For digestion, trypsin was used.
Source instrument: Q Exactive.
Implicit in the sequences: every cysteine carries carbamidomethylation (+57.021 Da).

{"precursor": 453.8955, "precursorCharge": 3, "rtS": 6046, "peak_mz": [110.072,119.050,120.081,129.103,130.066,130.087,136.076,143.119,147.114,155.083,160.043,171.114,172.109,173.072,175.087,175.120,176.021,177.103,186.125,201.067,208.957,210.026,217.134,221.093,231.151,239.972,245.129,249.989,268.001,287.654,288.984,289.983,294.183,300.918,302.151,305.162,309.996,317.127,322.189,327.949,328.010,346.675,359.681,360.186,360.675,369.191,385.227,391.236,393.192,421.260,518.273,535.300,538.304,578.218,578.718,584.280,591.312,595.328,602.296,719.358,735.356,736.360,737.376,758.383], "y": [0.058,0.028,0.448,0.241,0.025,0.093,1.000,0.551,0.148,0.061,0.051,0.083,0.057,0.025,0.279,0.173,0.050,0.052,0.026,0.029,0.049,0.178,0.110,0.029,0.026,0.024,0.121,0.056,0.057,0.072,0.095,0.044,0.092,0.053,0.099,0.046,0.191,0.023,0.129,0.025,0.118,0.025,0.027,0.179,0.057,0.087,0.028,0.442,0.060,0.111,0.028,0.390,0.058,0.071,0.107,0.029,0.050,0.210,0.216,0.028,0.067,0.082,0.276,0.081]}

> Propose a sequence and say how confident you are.
DGKPGFYGFPFK - confident, 99%

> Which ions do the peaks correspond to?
{"120.08": "imm F", "129.10": "y1-H2O", "130.09": "y1-NH3", "136.08": "imm Y", "147.11": "y1", "294.18": "y2", "302.15": "internal-PGF", "391.24": "y3", "538.30": "y4", "584.28": "b6-H2O", "595.33": "y5", "602.30": "b6", "758.38": "y6"}

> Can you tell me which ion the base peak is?
m/z 136.076 is imm Y: the immonium ion of tyrosine.